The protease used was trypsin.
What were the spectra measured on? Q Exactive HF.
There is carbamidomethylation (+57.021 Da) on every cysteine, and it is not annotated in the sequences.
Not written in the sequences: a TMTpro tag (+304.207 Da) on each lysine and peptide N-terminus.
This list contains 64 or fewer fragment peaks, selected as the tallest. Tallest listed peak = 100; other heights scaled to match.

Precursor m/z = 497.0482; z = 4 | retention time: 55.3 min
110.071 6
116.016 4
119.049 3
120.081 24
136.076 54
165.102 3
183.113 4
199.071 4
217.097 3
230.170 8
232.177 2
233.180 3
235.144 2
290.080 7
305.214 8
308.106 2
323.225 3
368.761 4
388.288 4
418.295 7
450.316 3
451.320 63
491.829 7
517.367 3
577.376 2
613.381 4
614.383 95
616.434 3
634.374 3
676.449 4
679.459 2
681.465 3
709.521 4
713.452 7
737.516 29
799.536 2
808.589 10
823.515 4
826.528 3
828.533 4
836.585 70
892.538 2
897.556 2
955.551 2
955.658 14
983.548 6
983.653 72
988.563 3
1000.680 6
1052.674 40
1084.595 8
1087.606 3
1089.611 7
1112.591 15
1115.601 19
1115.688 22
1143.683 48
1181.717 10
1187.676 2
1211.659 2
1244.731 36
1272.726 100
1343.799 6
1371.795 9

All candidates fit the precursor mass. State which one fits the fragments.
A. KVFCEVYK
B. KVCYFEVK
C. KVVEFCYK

A.

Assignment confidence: 99%
Ion assignments:
b5 1272.726
y2 614.383
b3 983.653
b2 836.585
y1 451.320
Y immonium 136.076
b4 1143.683
a5 1244.731
b1 737.516
F immonium 120.081
a4 1115.688
a3 955.658
a2 808.589
b6 1371.795
intact tag 305.214
y3 713.452
int CE 290.080
a6 1343.799
a1 709.521
int FC 308.106